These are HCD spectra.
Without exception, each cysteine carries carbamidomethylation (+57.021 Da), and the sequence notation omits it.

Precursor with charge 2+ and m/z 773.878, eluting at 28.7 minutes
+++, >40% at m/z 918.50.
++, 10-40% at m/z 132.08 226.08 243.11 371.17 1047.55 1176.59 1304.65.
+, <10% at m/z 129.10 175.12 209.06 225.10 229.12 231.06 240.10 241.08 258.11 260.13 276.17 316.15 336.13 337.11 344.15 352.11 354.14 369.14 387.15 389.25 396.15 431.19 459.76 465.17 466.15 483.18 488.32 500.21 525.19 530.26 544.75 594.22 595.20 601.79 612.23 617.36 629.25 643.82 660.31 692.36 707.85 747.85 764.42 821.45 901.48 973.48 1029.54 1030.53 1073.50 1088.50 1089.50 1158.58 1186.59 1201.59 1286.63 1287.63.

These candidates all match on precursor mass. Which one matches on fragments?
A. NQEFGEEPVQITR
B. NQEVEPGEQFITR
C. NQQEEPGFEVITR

C, NQQEEPGFEVITR. How many b and y ions does each candidate match? 5 for A, 5 for B and 16 for C.

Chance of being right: 99%
Fragment annotation: 175.12 (y1) | 225.10 (b2-18) | 226.08 (b2-17) | 229.12 (internal-EV) | 240.10 (internal-QE-18) | 243.11 (b2) | 258.11 (internal-QE) | 276.17 (y2) | 354.14 (b3-17) | 369.14 (internal-QEE-18) | 371.17 (b3) | 387.15 (internal-QEE) | 389.25 (y3) | 431.19 (internal-EPGF) | 459.76 (y8^2+) | 483.18 (b4-17) | 488.32 (y4) | 500.21 (b4) | 530.26 (internal-PGFEV) | 612.23 (b5-17) | 617.36 (y5) | 629.25 (b5) | 643.82 (y11-18^2+) | 707.85 (y12-18^2+) | 764.42 (y6) | 821.45 (y7) | 901.48 (y8-17) | 918.50 (y8) | 1029.54 (y9-18) | 1030.53 (y9-17) | 1047.55 (y9) | 1158.58 (y10-18) | 1176.59 (y10) | 1286.63 (y11-18) | 1287.63 (y11-17) | 1304.65 (y11)